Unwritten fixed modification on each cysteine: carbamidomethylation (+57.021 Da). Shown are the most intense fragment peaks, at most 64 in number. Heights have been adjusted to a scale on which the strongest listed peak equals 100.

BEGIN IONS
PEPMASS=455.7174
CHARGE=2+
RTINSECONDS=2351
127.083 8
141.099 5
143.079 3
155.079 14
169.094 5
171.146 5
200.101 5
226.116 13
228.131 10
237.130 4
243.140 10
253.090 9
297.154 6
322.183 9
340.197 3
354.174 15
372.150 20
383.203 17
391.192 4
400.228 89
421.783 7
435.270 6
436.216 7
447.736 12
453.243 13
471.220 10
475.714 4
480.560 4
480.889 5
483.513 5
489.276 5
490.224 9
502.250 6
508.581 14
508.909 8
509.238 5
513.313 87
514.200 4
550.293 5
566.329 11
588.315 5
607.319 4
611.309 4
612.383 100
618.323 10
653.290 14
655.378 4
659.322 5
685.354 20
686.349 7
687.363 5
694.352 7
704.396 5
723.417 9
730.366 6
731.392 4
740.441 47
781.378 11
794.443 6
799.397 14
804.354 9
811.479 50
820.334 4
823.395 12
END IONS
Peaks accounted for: y(7) (781.378), y(6) (694.352), y(3) (435.270), y(4) (550.293), y(7)++ (391.192), y(5) (607.319)
Matches: {"ESSGDFIR": "very likely"}
PTMs: none; Molecular formula: C38H59N11O15; Precursor mass error: +1.1 ppm; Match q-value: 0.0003; Protein match: A-type ATP synthase subunit A (atpA, A0A1N5S1F9)

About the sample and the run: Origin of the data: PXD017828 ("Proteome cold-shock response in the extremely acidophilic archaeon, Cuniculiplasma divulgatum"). Sample source (organism): Cuniculiplasma divulgatum. Sample details: strain: S5 (JCM 30642T); material: cells; medium: modified DSMZ medium 88. Digest: trypsin.